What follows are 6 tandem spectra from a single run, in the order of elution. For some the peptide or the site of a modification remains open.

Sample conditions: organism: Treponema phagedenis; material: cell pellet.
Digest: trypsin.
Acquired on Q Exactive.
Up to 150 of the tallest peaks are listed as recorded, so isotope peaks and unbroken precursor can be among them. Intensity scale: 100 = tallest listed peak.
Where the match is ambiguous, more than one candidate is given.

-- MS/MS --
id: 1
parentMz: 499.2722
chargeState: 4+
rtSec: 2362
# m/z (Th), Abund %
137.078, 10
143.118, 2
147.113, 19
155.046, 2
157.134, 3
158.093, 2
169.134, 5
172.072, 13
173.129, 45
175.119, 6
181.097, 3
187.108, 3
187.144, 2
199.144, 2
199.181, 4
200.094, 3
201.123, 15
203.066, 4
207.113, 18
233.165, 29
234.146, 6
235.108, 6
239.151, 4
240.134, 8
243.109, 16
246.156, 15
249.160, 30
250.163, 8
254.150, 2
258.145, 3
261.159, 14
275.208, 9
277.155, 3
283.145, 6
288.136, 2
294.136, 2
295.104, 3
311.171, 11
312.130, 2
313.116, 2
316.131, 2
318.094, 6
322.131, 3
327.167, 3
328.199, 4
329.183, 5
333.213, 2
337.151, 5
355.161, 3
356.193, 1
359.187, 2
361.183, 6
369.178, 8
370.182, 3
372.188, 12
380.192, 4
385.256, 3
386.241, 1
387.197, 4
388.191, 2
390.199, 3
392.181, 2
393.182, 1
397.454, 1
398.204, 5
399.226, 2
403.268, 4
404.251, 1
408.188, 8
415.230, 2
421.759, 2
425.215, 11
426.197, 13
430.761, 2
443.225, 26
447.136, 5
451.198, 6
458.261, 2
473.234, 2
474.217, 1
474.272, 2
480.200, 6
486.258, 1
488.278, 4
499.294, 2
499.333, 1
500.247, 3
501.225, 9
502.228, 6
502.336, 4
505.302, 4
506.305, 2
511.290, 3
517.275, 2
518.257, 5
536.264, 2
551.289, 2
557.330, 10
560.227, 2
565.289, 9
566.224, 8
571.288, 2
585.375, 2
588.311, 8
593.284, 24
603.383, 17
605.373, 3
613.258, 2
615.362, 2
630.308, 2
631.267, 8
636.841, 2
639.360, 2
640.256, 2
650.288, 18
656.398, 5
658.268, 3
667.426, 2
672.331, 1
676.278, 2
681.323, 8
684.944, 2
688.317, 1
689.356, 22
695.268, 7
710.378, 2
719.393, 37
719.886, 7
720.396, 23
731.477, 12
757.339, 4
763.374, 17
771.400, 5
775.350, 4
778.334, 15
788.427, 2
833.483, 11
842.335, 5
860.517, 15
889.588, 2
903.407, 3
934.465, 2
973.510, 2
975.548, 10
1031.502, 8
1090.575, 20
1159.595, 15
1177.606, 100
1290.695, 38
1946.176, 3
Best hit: SIGNAIFLSDDEKTVQKK isolated at M+1 [99%]
Chemical formula: C87H145N23O30
Explained intensity: 47%
Residues whose order the peaks leave open: S1-I2, I6-F7
Ion assignments: 147.113 y1+, 275.208 y2+, 403.268 y3+, 502.336 y4+, 603.383 y5+, 731.477 y6+, 860.517 y7+, 430.761 y7++, 975.548 y8+, 488.278 y8++, 1090.575 y9+, 1177.606 y10+, 1290.695 y11+, 201.123 b2+, 258.145 b3+, 372.188 b4+, 443.225 b5+, 385.256 y3-H2O+, 386.241 y3-NH3+, 585.375 y5-H2O+, 421.759 y7-H2O++, 1159.595 y10-H2O+, 636.841 y11-H2O++, 710.378 y12-H2O++, 240.134 b3-H2O+, 355.161 b4-NH3+, 425.215 b5-H2O+, 426.197 b5-NH3+, 173.129 a2+, 415.230 a5+, 172.072 int GN, 203.066 int SD, 233.165 int IF-CO, 243.109 int GNA, 261.159 int IF, 311.171 int TVQ-H2O, 318.094 int SDD, 329.183 int TVQ, 356.193 int IGNA, 447.136 int SDDE, 458.261 int EKTV, 474.217 int DEKT

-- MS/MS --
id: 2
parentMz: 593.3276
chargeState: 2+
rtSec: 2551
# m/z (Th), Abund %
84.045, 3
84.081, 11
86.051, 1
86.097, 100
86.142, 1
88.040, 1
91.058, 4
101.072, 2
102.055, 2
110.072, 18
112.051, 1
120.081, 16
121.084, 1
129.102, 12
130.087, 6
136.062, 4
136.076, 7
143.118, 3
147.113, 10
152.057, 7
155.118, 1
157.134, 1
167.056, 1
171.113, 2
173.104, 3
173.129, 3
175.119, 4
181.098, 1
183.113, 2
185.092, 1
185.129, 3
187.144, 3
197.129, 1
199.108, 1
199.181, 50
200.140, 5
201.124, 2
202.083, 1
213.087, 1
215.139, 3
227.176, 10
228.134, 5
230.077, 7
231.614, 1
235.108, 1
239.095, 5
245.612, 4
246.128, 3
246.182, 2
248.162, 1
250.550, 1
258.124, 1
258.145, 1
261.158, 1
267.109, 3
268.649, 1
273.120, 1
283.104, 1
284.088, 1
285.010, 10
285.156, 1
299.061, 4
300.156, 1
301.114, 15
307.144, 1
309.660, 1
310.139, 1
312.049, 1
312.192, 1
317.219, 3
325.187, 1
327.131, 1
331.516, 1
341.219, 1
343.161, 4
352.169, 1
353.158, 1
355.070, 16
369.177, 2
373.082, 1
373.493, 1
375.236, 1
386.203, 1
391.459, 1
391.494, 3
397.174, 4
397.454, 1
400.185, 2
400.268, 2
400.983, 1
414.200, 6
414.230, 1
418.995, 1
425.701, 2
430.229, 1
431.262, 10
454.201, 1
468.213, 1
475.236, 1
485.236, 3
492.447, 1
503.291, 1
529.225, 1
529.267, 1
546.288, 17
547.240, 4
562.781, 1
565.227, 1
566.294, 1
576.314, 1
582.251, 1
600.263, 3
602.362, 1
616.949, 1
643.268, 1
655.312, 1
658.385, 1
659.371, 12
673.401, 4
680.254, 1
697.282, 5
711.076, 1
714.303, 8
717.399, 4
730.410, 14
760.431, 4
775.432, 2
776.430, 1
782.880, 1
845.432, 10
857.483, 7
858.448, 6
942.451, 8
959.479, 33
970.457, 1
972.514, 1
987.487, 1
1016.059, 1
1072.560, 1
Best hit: LINDAIN[+0.9840]NAVK [98%]
Chemical formula: C51H88N14O18
Explained intensity: 59%
Residues whose order the peaks leave open: none
Ion assignments: 147.113 y1+, 246.182 y2+, 317.219 y3+, 431.262 y4+, 546.288 y5+, 659.371 y6+, 730.410 y7+, 845.432 y8+, 959.479 y9+, 1072.560 y10+, 227.176 b2+, 341.219 b3+, 129.102 y1-H2O+, 130.087 y1-NH3+, 414.230 y4-NH3+, 529.267 y5-NH3+, 942.451 y9-NH3+, 199.181 a2+, 143.118 int AV-CO, 157.134 int AI-CO, 171.113 int AV, 185.129 int AI, 200.140 int IN-CO, 202.083 int ND-CO, 228.134 int IN, 230.077 int ND, 285.156 int NAV, 300.156 int DAI, 301.114 int NDA, 343.161 int IND, 400.185 int N[+0.9840]NAV, 414.200 int INDA, 84.081 K-NH3 immonium, 86.097 L/I immonium, 88.040 D immonium

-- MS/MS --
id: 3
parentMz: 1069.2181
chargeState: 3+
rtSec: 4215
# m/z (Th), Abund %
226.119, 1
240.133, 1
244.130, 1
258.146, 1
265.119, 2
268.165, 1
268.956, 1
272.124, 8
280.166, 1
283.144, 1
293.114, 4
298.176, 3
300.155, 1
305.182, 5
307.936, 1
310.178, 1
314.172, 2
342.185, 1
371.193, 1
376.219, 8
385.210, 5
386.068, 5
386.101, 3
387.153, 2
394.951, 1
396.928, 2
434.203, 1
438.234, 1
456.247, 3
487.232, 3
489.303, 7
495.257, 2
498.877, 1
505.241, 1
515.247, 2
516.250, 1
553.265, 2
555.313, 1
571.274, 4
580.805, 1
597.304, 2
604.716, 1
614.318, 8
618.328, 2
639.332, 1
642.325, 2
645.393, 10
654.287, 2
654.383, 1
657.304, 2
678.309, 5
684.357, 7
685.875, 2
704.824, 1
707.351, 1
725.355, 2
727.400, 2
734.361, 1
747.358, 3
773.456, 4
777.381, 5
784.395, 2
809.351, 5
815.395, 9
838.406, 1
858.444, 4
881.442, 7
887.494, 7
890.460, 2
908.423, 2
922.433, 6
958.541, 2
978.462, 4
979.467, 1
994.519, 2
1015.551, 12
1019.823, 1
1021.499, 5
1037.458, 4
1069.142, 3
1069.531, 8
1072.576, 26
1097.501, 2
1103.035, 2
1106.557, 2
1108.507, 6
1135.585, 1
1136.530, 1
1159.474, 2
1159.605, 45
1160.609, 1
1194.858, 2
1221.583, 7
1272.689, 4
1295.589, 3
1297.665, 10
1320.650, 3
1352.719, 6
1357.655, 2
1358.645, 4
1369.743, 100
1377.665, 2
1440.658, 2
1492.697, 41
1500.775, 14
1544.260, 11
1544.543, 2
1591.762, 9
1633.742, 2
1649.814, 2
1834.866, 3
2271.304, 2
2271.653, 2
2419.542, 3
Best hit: AAELADLMYKN[+0.9840]GVDVIMPISGGANQGVIASAK isolated at M+1 [90%]
Chemical formula: C139H230N36O46S2
Explained intensity: 65%
Residues whose order the peaks leave open: A1-E3, G12-V13, G26-V27, S30-K32
Ion assignments: 305.182 y3+, 376.219 y4+, 489.303 y5+, 645.393 y7+, 773.456 y8+, 887.494 y9+, 958.541 y10+, 1015.551 y11+, 1072.576 y12+, 1159.605 y13+, 1272.689 y14+, 1369.743 y15+, 1500.775 y16+, 272.124 b3+, 385.210 b4+, 456.247 b5+, 571.274 b6+, 684.357 b7+, 815.395 b8+, 978.462 b9+, 1106.557 b10+, 1221.583 b11+, 1377.665 b13+, 1492.697 b14+, 1591.762 b15+, 1352.719 y15-NH3+, 438.234 b5-H2O+, 553.265 b6-H2O+, 244.130 a3+, 240.133 int ISG-H2O, 258.146 int ISG, 280.166 int PIS-H2O, 298.176 int PIS, 300.155 int LAD, 314.172 int AEL, 342.185 int IMP, 371.193 int GVDV, 387.153 int N[+0.9840]GVD, 979.467 b9+ iso1, 1160.609 y13+ iso1

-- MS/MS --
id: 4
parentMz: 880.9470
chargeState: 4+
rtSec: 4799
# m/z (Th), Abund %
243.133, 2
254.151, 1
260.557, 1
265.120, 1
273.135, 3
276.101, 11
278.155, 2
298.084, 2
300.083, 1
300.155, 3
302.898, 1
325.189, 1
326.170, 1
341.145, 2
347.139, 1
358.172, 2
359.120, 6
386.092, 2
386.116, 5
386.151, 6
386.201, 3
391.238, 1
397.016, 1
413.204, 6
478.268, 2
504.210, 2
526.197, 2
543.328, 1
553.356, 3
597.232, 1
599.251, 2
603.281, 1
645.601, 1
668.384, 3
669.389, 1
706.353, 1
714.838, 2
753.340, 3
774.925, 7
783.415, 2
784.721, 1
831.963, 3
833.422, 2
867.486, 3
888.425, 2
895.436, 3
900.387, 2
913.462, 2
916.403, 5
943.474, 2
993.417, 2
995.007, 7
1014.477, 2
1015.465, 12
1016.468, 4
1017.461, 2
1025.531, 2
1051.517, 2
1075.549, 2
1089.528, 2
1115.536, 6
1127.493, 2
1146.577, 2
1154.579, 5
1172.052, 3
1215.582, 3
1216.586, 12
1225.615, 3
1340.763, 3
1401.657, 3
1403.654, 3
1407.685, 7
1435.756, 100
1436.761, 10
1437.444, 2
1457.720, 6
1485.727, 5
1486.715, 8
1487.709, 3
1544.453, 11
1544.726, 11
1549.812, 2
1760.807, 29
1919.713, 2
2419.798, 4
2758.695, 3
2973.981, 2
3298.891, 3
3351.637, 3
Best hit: EVPLSDPENYVIEN[+0.9840]GMAIIPLAELEDDKLHR [40%] or EVPLSDPENYVIENGMAIIPLAELEDDKLHR isolated at M+1 [35%] or EVPLSDPEN[+0.9840]YVIENGMAIIPLAELEDDKLHR [15%]
Deamidation and a 13C precursor both add about 1 Da.
Ion assignments (best match): 553.356 y4+, 668.384 y5+, 783.415 y6+, 1025.531 y8+, 1154.579 y9+, 1225.615 y10+, 1435.756 y12+, 774.925 y13++, 326.170 b3+, 1485.727 b13+, 895.436 y7-NH3+, 1127.493 b10-NH3+, 1457.720 a13+, 341.145 int PEN, 413.204 int PLSD, 504.210 int PENY, 603.281 int PENYV, 669.389 y5+ iso1, 1436.761 y12+ iso1

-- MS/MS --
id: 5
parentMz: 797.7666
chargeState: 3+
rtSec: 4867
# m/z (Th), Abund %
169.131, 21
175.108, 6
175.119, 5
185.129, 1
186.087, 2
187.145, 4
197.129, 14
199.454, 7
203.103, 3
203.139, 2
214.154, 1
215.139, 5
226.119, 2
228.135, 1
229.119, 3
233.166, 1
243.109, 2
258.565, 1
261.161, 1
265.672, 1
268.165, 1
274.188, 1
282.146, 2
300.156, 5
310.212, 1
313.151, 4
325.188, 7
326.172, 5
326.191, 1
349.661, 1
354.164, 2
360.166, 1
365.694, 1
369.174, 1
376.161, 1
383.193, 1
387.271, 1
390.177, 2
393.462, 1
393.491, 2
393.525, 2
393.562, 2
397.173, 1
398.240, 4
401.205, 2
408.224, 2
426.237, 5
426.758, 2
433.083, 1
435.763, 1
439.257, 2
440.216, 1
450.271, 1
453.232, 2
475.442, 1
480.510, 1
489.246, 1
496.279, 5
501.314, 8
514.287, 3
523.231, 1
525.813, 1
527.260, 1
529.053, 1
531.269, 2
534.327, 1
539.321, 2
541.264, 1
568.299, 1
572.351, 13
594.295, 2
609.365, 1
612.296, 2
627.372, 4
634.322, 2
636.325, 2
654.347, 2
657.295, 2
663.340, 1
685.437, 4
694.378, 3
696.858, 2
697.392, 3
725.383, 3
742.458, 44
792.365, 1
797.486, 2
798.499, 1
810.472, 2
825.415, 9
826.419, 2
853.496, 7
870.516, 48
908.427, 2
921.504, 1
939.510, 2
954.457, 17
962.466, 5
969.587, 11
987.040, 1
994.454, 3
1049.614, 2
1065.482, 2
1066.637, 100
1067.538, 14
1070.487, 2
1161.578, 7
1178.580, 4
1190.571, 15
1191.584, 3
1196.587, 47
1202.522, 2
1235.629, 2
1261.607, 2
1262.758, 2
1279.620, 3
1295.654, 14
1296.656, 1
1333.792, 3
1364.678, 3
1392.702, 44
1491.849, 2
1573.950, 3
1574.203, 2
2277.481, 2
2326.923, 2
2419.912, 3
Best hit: none found

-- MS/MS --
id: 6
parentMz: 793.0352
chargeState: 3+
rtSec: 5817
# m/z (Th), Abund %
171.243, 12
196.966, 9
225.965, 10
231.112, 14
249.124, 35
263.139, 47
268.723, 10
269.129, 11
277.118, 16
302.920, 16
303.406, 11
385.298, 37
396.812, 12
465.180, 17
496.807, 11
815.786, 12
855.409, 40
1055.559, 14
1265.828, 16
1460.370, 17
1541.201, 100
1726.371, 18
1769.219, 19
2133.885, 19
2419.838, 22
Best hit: EFFESAHLSSEGSLDMFAIMK isolated at M+1 [60%]
Ion assignments: 855.409 y7+, 277.118 b2+, 249.124 a2+